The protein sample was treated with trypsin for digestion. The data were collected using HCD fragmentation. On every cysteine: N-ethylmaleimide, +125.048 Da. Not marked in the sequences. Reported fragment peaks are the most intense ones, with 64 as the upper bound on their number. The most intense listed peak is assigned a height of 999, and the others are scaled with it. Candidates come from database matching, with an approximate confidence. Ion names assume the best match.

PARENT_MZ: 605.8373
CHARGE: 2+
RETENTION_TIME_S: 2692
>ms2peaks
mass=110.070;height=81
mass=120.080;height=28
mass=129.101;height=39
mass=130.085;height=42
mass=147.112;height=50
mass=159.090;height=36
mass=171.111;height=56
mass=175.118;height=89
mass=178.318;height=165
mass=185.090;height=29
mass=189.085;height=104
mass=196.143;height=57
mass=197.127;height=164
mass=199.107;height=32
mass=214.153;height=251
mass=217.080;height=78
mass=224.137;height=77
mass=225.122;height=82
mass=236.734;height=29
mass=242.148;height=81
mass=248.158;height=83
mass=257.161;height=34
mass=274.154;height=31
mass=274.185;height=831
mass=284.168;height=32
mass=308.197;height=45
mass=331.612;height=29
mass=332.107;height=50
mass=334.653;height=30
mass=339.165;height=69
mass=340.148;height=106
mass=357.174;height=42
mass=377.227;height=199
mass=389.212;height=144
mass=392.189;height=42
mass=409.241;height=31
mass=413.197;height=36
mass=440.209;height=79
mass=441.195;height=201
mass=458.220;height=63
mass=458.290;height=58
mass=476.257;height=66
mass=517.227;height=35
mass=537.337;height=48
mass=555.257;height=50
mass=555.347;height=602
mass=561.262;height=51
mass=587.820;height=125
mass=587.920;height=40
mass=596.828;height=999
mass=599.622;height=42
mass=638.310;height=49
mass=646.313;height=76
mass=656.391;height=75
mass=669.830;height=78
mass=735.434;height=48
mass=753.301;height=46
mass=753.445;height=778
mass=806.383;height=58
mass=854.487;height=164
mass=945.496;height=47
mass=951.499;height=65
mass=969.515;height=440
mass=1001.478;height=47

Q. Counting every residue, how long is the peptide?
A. 11 residues in total.

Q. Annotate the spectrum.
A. y1-H2O (129.101), y1-NH3 (130.085), y1 (147.112), internal TP-CO (171.111), internal DT-CO (189.085), internal TP (199.107), a2 (214.153), internal DT (217.080), b2-H2O (224.137), b2-NH3 (225.122), b2 (242.148), y2 (248.158), internal PPI (308.197), b3-H2O (339.165), b3-NH3 (340.148), b3 (357.174), y7++ (377.227), internal TPPI (409.241), b4-H2O (440.209), b4-NH3 (441.195), b4 (458.220), y4 (458.290), y9-H2O++ (476.257), y5-H2O (537.337), y5 (555.347), precursor-H2O++ (596.828), b6-H2O (638.310), y6 (656.391), y7-H2O (735.434), y7 (753.445), y8 (854.487), b9-H2O (945.496), y9-H2O (951.499), y9 (969.515)

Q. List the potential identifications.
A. QLDTPTPPITK
Est. probability: 99%
Alternatives: none close